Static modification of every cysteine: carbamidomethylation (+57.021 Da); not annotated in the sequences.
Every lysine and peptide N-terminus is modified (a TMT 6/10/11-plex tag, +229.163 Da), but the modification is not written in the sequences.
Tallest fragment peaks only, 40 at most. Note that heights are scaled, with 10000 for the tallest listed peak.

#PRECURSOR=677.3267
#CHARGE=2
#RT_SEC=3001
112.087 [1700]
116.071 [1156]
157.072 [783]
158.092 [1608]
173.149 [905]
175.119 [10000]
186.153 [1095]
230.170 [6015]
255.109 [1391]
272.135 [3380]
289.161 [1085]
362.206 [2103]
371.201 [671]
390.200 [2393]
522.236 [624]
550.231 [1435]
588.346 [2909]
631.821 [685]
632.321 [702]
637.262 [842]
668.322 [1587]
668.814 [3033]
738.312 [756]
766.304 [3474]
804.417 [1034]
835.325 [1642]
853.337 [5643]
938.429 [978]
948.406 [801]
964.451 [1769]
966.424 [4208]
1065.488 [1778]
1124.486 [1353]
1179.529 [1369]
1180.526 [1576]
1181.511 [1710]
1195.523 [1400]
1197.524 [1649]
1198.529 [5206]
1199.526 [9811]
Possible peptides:
* CCSESLVNR	99%
Molecular formula: C50[13C]4H93N16[15N]O19S2
Error: +0.7 ppm
Backbone bonds with an ion: 8 of 8
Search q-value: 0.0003
Organism: Canis lupus
Fragment annotation:
- 175.119: y(1)
- 289.161: y(2)
- 588.346: y(5)
- 804.417: y(7)
- 964.451: y(8)
- 390.200: b(1)
- 550.231: b(2)
- 637.262: b(3)
- 766.304: b(4)
- 853.337: b(5)
- 966.424: b(6)
- 1065.488: b(7)
- 1179.529: b(8)
- 158.092: y(1)-NH3
- 272.135: y(2)-NH3
- 371.201: y(3)-NH3
- 835.325: b(5)-H2O
- 948.406: b(6)-H2O
- 362.206: a(1)
- 522.236: a(2)
- 738.312: a(4)
- 938.429: a(6)
- 668.322: prec-H2O++
- 668.814: prec-NH3++
- 112.087: R-NH3 immonium
- 230.170: intact tag
- 1180.526: b(8) iso1

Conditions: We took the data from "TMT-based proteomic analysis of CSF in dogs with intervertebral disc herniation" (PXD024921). Taxonomy: Canis lupus familiaris. The sample: material: cerebrospinal fluid; multiplexed groups: intervertebral disc herniation and healthy control, with pooled internal standard. Digest: trypsin. Tandem mass spectra were obtained on Q Exactive Plus.